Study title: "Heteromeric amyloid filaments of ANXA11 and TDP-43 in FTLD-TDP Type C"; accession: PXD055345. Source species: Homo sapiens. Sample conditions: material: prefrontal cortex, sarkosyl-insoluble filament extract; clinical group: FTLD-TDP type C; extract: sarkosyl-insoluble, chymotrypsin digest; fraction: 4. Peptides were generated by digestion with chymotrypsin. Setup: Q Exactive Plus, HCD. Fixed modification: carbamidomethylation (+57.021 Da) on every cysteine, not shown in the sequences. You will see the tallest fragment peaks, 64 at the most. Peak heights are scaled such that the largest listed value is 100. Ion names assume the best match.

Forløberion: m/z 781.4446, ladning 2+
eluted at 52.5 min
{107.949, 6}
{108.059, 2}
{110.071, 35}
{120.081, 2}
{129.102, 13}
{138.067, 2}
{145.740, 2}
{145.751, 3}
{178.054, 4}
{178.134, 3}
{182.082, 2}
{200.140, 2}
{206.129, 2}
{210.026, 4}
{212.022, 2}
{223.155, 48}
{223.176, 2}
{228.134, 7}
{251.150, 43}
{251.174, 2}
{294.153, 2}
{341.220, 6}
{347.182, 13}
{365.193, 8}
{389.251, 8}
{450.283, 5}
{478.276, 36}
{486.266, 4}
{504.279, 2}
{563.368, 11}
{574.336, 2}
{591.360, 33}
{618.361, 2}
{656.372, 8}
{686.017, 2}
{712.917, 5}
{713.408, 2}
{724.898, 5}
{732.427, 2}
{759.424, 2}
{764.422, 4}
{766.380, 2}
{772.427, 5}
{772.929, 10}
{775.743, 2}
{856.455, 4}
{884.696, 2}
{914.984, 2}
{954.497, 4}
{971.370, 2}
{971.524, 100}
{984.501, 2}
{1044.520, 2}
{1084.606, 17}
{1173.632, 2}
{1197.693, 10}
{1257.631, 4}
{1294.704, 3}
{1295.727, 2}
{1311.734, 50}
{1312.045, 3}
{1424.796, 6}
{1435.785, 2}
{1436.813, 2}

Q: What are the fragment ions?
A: y3 +RTL = 389.25, y4 +D = 504.28, y8 = 971.52, y8^2 = 486.27, y9 +I = 1084.61, y10 +L = 1197.69, y11 +N = 1311.73, y11^2 = 656.37, y12^2 +I = 712.92, b2 +HI = 251.15, b3 +N = 365.19, b4 +L = 478.28, b5 +I = 591.36, b10 = 1173.63, y7-H2O = 856.46, y8-NH3 = 954.50, y11-NH3 = 1294.70, b3-H2O = 347.18, b5-NH3 = 574.34, a2 = 223.16, a4 = 450.28, a5 = 563.37, precursor-NH3^2 = 772.93, internal IN-CO = 200.14, internal IN = 228.13, internal INL = 341.22, imm(H) = 110.07

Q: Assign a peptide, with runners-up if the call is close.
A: HINLIPNKQDRTL
Conf.: 0.99

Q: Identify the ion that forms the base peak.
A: m/z 971.524, ion y8, the last 8 residues (PNKQDRTL), charge 1+.

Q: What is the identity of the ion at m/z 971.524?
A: You are looking at y8 at m/z 971.524, which corresponds to the last 8 residues (PNKQDRTL), charge 1+.

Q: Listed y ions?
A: y3, y4, y8, y9, y10, y11 and y12.

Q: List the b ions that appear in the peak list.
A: b2, b3, b4, b5 and b10.